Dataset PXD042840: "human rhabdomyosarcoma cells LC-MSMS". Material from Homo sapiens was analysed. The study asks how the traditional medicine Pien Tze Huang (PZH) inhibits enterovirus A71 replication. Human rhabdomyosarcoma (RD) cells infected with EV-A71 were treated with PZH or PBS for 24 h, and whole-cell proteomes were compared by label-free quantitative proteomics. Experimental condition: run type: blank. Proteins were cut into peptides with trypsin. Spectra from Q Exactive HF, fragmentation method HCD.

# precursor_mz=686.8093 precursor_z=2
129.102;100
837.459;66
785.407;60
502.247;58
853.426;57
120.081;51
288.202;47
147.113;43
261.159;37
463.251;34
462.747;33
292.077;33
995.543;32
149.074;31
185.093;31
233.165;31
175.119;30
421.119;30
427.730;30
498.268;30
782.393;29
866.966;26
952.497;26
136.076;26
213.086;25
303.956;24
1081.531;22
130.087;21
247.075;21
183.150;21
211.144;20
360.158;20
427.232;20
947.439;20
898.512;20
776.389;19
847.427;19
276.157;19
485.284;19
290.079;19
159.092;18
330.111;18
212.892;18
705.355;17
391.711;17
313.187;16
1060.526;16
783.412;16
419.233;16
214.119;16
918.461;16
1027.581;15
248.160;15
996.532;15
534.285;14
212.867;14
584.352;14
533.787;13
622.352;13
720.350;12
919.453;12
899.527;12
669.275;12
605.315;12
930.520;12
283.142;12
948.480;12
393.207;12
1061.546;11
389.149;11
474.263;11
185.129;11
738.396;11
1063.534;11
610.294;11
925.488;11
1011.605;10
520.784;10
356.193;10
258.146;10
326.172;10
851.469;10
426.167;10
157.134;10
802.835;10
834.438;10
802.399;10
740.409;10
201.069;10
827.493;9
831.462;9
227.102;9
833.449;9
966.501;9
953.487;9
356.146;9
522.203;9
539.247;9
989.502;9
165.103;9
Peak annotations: 147.113 y1 +K | 248.160 y2 +T | 622.352 y6 | 782.393 y7 +C(cam) | 853.426 y8 +A | 952.497 y9 +V | 1081.531 y10 +E | 292.077 b2 +MC(cam) | 421.119 b3 +E | 129.102 y1-H2O | 130.087 y1-NH3 | 1063.534 y10-H2O | 120.081 imm F
Interpretation: MC(cam)EVAC(cam)GGFITK
Probability: 0.99
PTMs: carbamidomethylation on C2 and carbamidomethylation on C6
Molecular formula: C57H93N15O18S3
Precursor mass error: +4.0 ppm
Intensity explained: 22%
Cleavages seen: 7 of 11
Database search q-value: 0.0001
Species: Homo sapiens
Order not fixed by the main ion series: M1-C2, G7-I10
Likely interfering peptide: DPLSANHSLKPLPSVPEEK [z=3] - 213.086 b2 | 276.157 y2 | 326.172 b3 | 502.247 y4 | 785.407 y7 | 995.543 y9